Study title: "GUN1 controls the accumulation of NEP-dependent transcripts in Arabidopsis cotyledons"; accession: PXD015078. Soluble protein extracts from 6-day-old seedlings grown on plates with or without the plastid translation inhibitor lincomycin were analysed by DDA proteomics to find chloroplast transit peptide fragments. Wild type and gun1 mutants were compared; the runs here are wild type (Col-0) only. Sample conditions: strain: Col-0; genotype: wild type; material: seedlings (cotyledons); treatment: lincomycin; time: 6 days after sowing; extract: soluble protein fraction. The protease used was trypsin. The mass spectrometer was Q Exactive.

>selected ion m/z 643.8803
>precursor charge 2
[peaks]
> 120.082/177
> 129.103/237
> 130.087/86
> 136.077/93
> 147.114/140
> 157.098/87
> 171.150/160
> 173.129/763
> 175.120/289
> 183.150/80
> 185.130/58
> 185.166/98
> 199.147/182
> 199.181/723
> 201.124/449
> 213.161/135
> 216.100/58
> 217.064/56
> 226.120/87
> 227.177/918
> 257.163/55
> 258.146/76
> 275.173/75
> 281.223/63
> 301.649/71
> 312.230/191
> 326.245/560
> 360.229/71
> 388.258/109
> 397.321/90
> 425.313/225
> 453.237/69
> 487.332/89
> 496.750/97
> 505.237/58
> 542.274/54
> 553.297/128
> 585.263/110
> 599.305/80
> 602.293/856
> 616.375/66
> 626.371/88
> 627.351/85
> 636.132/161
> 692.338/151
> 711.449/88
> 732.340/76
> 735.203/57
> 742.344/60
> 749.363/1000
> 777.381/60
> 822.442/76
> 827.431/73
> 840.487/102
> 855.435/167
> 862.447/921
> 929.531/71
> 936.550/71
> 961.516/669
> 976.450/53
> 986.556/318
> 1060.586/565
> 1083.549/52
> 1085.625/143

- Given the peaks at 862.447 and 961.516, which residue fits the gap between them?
  Difference 99.069, in line with valine (V) (residue mass 99.068).

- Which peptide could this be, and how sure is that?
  {"LIVVIFPSGGER": "very strong"}

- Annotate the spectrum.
  imm. F (120.082); int VV-CO (171.150); y1 (175.120); int IV-CO (185.166); int VV (199.147); a2 (199.181); int IV (213.161); b2 (227.177); y6++ (301.649); int IVV (312.230); b3 (326.245); int VIF (360.229); a4 (397.321); b4 (425.313); y5 (505.237); y6-NH3 (585.263); y6 (602.293); y7-NH3 (732.340); y7 (749.363); y8 (862.447); y9 (961.516); y10 (1060.586)

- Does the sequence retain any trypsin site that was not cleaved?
  No, none.